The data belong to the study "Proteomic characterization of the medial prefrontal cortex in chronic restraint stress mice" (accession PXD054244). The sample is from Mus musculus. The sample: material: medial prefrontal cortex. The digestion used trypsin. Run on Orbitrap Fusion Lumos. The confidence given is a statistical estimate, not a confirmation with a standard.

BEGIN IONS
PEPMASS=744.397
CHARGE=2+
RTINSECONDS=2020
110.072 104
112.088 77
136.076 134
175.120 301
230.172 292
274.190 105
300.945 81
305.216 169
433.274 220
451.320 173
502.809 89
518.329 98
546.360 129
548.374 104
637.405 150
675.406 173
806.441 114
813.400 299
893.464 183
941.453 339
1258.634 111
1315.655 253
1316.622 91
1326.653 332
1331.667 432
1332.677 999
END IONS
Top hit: (tmtpro)-QLEMSYGTVR - 0.99
Molecular formula: C58[13C]7H107N15[15N]2O20S
Bond coverage: 7 of 9
Taxon: Mus musculus
Precursor neutral mass: 1486.779 Da
Order not fixed by the main ion series: Y6-T8
Assigned peaks:
- 175.120: y1
- 813.400: y7
- 433.274: b1
- 893.464: b5
- 675.406: b3
- 305.216: intact tag
- 136.076: imm. Y
- 546.360: b2
- 806.441: b4
- 274.190: y2
- 112.088: imm. R-17